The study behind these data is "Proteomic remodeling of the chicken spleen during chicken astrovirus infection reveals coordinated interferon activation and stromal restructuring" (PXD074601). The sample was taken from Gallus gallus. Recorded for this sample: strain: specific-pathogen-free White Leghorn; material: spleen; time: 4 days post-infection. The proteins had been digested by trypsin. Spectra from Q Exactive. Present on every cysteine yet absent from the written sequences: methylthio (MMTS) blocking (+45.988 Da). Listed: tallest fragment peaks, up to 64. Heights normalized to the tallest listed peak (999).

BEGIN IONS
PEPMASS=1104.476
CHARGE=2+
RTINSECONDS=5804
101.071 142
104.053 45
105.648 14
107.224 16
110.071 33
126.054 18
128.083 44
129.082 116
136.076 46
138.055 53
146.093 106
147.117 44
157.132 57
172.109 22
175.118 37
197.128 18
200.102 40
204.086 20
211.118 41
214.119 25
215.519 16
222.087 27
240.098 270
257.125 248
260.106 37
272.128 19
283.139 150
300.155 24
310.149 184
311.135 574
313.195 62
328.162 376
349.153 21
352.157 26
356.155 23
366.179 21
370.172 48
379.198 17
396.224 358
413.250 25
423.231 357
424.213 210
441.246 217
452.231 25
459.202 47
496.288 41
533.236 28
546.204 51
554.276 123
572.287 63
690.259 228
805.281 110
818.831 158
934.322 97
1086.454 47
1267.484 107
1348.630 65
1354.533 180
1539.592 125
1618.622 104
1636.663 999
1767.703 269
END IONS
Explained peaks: 546.20 [y4] | 690.26 [y6 +GS] | 805.28 [y7 +D] | 934.32 [y8 +E] | 1354.53 [y12] | 1636.66 [y15 +PGQ] | 818.83 [y15++] | 1767.70 [y16 +M] | 257.13 [b2 +QQ] | 328.16 [b3 +A] | 441.25 [b4 +I] | 572.29 [b5 +M] | 379.20 [y3-H2O] | 240.10 [b2-NH3] | 310.15 [b3-H2O] | 311.14 [b3-NH3] | 423.23 [b4-H2O] | 554.28 [b5-H2O] | 101.07 [a1] | 413.25 [a4] | 172.11 [int. QA-CO] | 200.10 [int. QA] | 283.14 [int. PGQ] | 300.16 [int. GLE] | 370.17 [int. PGQS] | 533.24 [int. PGQSY] | 104.05 [imm M] | 136.08 [imm Y]
What it could be:
1. QQAIMPGQSYGLEDGSCSYK [99%]
Modifications: only the fixed ones
Calculated mass: 2206.9333 Da
Explained intensity: 72%
Bond coverage: 9 of 19
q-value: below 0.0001
Organism: Gallus gallus
Neutral mass: 2206.937 Da
Residues the ladder does not order: P6-Q8, S9-L12, G15-S16, C17-K20